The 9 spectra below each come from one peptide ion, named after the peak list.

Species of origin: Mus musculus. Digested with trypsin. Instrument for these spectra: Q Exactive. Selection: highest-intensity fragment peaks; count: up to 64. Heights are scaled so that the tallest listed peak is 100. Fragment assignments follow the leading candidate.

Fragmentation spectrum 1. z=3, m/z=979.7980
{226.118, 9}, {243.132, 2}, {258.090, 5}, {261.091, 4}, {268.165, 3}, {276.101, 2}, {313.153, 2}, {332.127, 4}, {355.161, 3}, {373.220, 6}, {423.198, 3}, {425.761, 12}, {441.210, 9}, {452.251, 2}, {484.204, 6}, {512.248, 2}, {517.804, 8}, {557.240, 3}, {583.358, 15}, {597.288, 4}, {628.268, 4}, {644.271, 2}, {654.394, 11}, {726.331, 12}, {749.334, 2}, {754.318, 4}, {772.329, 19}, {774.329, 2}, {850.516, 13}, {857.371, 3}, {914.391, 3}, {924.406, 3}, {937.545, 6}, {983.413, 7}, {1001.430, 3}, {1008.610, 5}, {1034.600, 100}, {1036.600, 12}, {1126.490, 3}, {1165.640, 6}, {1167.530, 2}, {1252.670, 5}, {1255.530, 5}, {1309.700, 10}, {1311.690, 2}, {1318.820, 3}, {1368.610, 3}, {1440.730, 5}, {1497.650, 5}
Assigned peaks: y3 +PTR (373.220); y5 +PL (583.358); y6 +A (654.394); y8 +PV (850.516); y8^2 (425.761); y9 +S (937.545); y10 +P (1034.600); y10^2 (517.804); y11 +M (1165.640); y12 +S (1252.670); y13 +G (1309.700); y14 +M (1440.730); b2 +EM (261.091); b3 +A (332.127); b5 +PQ (557.240); b6 +S (644.271); b7 +Q (772.329); b10 +PQE (1126.490); b11 +E (1255.530); b12 +L (1368.610); b13 +E (1497.650); b7-H2O (754.318); int. PQ (226.118); int. EL (243.132); int. MGS-H2O (258.090); int. PVA (268.165); int. MGS (276.101); int. PQS (313.153); int. PQE (355.161); int. PQSQ (441.210); int. PSPVA (452.251); int. PQEE (484.204); int. PQEEL (597.288); int. PQEELE (726.331)
Ranked matches:
1) EMAPQSQPQEELEMGSMPSPVAPLPTR (firm, 99%)
Monoisotopic mass: 2936.3718 Da
Backbone bonds with an ion: 18 of 26

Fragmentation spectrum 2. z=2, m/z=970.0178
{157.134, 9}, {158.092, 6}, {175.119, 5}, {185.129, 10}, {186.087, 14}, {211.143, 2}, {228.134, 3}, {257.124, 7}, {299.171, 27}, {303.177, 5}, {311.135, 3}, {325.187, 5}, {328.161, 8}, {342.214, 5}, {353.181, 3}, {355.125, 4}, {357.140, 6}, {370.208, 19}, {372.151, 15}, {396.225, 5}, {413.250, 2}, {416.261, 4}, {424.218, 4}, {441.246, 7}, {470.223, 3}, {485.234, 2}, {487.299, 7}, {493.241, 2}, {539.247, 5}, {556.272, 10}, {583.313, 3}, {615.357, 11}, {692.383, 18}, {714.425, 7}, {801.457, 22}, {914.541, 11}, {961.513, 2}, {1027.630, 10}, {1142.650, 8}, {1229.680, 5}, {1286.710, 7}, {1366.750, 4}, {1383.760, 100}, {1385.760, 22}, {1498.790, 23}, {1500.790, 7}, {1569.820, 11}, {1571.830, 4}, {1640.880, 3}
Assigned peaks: y1 +R (175.119); y2 +Q (303.177); y3 +L (416.261); y4 +A (487.299); y5 +Q (615.357); y6 +V (714.425); y7 +S (801.457); y8 +L (914.541); y9 +L (1027.630); y10 +D (1142.650); y11 +S (1229.680); y12 +G (1286.710); y13 +P (1383.760); y13^2 (692.383); y14 +D (1498.790); y15 +A (1569.820); b2 +AL (185.129); b3 +N (299.171); b4 +A (370.208); b5 +A (441.246); b6 +D (556.272); y1-NH3 (158.092); b4-NH3 (353.181); b5-NH3 (424.218); b6-NH3 (539.247); a2 (157.134); a4 (342.214); a5 (413.250); int. NA (186.087); int. LN (228.134); int. NAA (257.124); int. DPGS (357.140); int. NAAD (372.151); int. PGSDL (470.223)
Ranked matches:
1) ALNAADPGSDLLSVQALQR (firm, 99%)
Monoisotopic mass: 1938.0171 Da
Backbone bonds with an ion: 17 of 18

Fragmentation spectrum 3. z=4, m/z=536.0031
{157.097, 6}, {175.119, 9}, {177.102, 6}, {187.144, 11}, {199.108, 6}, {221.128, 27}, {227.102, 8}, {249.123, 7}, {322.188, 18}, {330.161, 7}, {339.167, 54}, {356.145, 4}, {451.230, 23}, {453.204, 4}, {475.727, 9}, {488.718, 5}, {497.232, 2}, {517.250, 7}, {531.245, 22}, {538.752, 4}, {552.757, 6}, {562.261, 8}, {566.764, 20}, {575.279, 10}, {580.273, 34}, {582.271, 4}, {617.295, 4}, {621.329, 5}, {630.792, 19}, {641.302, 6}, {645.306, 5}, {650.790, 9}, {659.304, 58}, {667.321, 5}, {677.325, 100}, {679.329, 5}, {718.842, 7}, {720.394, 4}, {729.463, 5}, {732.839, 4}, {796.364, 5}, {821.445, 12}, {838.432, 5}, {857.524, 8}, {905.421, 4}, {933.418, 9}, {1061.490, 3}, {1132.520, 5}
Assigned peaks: y1 +R (175.119); y2 +F (322.188); y3 +E (451.230); y4 +E (580.273); y5 +P (677.325); y5^2 (339.167); b2 +GV (157.097); b6 (667.321); b7 +E (796.364); b8 +H (933.418); b9 +Q (1061.490); b9^2 (531.245); b10 +A (1132.520); b10^2 (566.764); b11^2 +Q (630.792); b12^2 +G (659.304); b13^2 +F (732.839); y4-H2O (562.261); y5-H2O^2 (330.161); b12-NH3^2 (650.790); int. PE-CO (199.108); int. PE (227.102); int. PEE (356.145); int. HLEH (517.250)
Ranked matches:
1) GVMEHLEHQAQGFPEEFR (firm, 99%)
Monoisotopic mass: 2139.9796 Da
Backbone bonds with an ion: 13 of 17

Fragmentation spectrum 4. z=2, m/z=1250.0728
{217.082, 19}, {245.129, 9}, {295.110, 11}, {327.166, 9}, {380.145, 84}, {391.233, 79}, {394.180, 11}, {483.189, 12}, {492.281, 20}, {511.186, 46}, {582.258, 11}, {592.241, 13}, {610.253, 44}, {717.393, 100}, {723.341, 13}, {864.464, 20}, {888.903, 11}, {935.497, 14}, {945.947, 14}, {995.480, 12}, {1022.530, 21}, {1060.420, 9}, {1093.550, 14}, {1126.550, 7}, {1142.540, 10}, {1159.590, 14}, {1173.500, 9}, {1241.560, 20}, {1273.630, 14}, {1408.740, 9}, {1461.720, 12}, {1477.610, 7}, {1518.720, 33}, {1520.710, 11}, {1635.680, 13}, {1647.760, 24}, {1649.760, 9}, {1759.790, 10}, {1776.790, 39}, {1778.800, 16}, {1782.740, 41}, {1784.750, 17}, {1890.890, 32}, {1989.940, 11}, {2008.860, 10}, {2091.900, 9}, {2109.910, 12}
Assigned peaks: y3 +PFK (391.233); y4 +T (492.281); y6 +PQ (717.393); y7 +F (864.464); y8 +A (935.497); y9 +S (1022.530); y10 +H (1159.590); y11 +N (1273.630); y14 +GGM (1518.720); y15 +E (1647.760); y16 +E (1776.790); y16^2 (888.903); b2 +SE (217.082); b3 +Y (380.145); b4 +M (511.186); b5 +V (610.253); b6 +I (723.341); b13 (1477.610); b15 +SA (1635.680); b16 +F (1782.740); y16-NH3 (1759.790); b5-H2O (592.241); a4 (483.189); a5 (582.258); prec-NH3^2 (1241.560); int. FP (245.129); int. YM (295.110); int. PQT (327.166); int. YMV (394.180)
Ranked matches:
1) SEYMVIEEGGMNHSAFPQTPFK (firm, 99%)
Monoisotopic mass: 2498.1246 Da
Backbone bonds with an ion: 15 of 21

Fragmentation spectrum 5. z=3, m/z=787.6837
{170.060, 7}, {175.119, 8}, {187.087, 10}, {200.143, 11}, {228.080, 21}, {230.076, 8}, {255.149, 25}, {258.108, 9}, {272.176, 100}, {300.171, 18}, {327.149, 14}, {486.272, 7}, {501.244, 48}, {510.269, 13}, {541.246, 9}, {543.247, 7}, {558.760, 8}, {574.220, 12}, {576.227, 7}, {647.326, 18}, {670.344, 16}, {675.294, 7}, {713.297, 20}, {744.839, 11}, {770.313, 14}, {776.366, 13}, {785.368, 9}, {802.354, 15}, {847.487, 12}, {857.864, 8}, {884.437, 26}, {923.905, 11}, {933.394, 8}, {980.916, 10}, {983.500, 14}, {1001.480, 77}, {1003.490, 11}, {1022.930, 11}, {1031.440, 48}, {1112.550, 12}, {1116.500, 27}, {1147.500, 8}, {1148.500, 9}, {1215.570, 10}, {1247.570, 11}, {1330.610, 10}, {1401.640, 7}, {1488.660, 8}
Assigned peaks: y1 +R (175.119); y4 +SFT (510.269); y5 +H (647.326); y6 +E (776.366); y8 +PQ (1001.480); y8^2 (501.244); y9 +D (1116.500); y9^2 (558.760); y10 +V (1215.570); y11 +D (1330.610); y12 +A (1401.640); y13 +S (1488.660); y13^2 (744.839); y14^2 +D (802.354); y17^2 +DNQ (980.916); b2 +WI (300.171); b9 (1031.440); y15-NH3^2 (857.864); y18-NH3^2 (1022.930); a2 (272.176); int. DN (230.076); int. QE (258.108)
Ranked matches:
1) WITDNQDSADVDPQEHSFTR (firm, 99%)
Monoisotopic mass: 2360.0305 Da
Backbone bonds with an ion: 13 of 19

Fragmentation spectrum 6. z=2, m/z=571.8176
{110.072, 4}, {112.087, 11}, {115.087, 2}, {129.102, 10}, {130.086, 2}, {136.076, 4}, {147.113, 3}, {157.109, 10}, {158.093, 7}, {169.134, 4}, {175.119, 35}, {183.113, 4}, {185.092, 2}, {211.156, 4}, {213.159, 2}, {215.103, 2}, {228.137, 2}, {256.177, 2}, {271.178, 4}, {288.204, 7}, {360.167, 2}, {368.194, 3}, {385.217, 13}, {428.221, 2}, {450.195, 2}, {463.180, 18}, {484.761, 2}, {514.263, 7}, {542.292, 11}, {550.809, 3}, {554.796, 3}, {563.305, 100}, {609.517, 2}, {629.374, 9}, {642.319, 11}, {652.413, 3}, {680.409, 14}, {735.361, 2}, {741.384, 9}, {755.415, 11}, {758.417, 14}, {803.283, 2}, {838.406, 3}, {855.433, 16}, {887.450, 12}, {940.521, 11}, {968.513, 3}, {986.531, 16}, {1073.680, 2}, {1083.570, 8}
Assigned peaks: y1 +R (175.119); y2 +L (288.204); y5 +QVN (629.374); y6 +E (758.417); y7 +E (887.450); y8 +V (986.531); b2 +RV (256.177); b3 +E (385.217); b4 +E (514.263); b5 +Q (642.319); b6 +V (741.384); b7 +N (855.433); b7^2 (428.221); b8 +L (968.513); b8^2 (484.761); y1-H2O (157.109); y1-NH3 (158.093); y2-NH3 (271.178); b3-NH3 (368.194); b7-NH3 (838.406); a8 (940.521); prec-NH3^2 (563.305); imm(R-NH3) (112.087)
Ranked matches:
1) RVEEQVNLR (firm, 99%)
Monoisotopic mass: 1141.6204 Da
Backbone bonds with an ion: 8 of 8

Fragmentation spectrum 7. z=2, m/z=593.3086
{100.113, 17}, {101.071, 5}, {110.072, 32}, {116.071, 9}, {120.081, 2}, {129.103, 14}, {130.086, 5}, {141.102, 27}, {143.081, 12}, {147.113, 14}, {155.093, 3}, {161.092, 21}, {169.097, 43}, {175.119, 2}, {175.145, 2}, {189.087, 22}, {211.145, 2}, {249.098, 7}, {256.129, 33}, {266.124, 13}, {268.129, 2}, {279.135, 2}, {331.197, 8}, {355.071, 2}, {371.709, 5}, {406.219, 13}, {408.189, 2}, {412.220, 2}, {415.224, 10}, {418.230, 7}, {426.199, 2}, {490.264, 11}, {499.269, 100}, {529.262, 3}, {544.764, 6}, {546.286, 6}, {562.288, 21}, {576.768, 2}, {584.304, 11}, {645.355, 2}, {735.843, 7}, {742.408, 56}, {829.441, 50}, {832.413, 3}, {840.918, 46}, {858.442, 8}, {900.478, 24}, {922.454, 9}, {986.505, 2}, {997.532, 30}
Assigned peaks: y1 +K (147.113); y3 +PS (331.197); y4 +S (418.230); y5 +Q (546.286); y6 +V (645.355); y7 +P (742.408); y7^2 (371.709); y8 +S (829.441); y8^2 (415.224); y9 +A (900.478); y10 +P (997.532); y10^2 (499.269); b2 +ST (189.087); y1-H2O (129.103); y1-NH3 (130.086); y5-NH3 (529.262); y8-H2O^2 (406.219); y10-H2O^2 (490.264); b3-H2O (268.129); b5-H2O (426.199); a2 (161.092); prec-H2O^2 (584.304); int. PA-CO (141.102); int. PA (169.097); int. PAS (256.129); int. SPVQ (412.220); imm(Q) (101.071)
Ranked matches:
1) STPASPVQSPSK (firm, 99%)
Monoisotopic mass: 1184.6037 Da
Backbone bonds with an ion: 9 of 11

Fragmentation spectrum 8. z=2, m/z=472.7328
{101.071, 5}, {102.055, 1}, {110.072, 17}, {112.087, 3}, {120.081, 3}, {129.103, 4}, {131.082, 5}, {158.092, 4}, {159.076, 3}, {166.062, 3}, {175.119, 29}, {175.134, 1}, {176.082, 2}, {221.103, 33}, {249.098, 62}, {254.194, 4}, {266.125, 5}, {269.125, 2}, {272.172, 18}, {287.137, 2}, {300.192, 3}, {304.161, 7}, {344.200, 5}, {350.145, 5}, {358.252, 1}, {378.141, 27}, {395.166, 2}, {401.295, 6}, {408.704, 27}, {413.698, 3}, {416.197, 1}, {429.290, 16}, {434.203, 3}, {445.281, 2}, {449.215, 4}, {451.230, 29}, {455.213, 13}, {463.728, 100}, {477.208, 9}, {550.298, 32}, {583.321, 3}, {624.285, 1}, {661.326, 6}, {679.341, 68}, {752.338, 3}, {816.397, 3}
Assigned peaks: y1 +R (175.119); y2 +E (304.161); y3 +F (451.230); y4 +V (550.298); y5 +E (679.341); y6 +H (816.397); y6^2 (408.704); b2 +QH (266.125); b3 +E (395.166); y1-NH3 (158.092); y2-NH3 (287.137); y3-NH3 (434.203); y5-H2O (661.326); b2-NH3 (249.098); b3-NH3 (378.141); b4-NH3 (477.208); b6-H2O (752.338); a1 (101.071); prec-H2O^2 (463.728); imm(E) (102.055); imm(H) (110.072); imm(R-NH3) (112.087); imm(F) (120.081)
Ranked matches:
1) QHEVFER (firm, 99%)
Monoisotopic mass: 943.4512 Da
Backbone bonds with an ion: 6 of 6

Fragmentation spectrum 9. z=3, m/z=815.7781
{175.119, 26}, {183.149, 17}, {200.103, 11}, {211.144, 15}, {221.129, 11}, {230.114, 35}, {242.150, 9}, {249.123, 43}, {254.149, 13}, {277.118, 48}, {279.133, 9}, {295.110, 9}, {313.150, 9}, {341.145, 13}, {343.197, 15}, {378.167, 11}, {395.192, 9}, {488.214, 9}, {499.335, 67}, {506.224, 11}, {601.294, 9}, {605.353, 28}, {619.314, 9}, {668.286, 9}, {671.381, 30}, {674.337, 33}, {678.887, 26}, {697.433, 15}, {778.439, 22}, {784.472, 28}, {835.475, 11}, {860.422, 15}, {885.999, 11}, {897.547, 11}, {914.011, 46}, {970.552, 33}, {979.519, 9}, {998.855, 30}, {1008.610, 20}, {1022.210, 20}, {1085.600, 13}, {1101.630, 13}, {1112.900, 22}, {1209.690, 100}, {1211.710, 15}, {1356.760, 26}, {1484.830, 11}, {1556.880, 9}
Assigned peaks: y1 +R (175.119); y4 +PVK (499.335); y6 +GD (671.381); y7 +L (784.472); y8 +L (897.547); y11 +PNT (1209.690); y11^2 (605.353); y12 +F (1356.760); y12^2 (678.887); y13 +Q (1484.830); y14^2 +A (778.439); y17^2 +GTL (914.011); y18^2 +L (970.552); b2 +FE (277.118); b3 +T (378.167); b4 +Q (506.224); b5 +L (619.314); b4-H2O (488.214); b5-H2O (601.294); a2 (249.123); int. AQ (200.103); int. TQ (230.114); int. QL (242.150); int. PNT (313.150); int. TQL (343.197)
Ranked matches:
1) FETQLGTLAQFPNTLLGDPVKR (firm, 99%)
Monoisotopic mass: 2444.3064 Da
Backbone bonds with an ion: 13 of 21